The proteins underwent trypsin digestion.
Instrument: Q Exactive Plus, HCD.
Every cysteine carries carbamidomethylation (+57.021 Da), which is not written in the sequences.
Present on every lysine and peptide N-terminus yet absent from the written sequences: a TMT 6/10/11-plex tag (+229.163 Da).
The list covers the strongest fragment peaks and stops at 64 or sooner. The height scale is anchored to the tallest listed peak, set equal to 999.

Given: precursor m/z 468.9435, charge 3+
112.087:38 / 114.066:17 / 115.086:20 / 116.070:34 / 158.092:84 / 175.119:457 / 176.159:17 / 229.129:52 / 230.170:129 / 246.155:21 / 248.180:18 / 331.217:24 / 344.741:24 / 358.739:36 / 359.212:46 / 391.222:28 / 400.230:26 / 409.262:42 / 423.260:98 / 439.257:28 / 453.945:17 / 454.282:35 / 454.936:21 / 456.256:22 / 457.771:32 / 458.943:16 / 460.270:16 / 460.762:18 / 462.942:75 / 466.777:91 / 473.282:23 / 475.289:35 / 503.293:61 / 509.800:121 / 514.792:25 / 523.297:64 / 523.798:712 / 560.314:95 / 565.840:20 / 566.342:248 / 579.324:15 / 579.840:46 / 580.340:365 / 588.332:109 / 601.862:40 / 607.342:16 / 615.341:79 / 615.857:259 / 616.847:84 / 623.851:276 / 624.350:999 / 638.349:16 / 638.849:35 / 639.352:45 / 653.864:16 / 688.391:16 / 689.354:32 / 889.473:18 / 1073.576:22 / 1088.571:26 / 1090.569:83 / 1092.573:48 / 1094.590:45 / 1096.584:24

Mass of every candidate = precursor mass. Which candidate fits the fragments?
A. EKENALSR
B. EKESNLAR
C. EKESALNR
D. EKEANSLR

Option B, EKESNLAR. Matches (b and y ions) = 7 for A, 12 for B, 9 for C and 7 for D.

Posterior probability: 0.99
Labelled peaks:
- 112.09: R-NH3 immonium
- 158.09: y1-NH3
- 175.12: y1
- 229.13: y2-NH3
- 230.17: intact tag
- 246.16: y2
- 331.22: a1
- 358.74: b2++
- 359.21: b1
- 423.26: b3++
- 456.26: y4-NH3
- 457.77: b4-H2O++
- 462.94: precursor-H2O+++
- 466.78: b4++
- 473.28: y4
- 514.79: b5-H2O++
- 523.80: b5++
- 560.31: y5
- 580.34: b6++
- 607.34: b7-NH3++
- 615.86: b7++
- 689.35: y6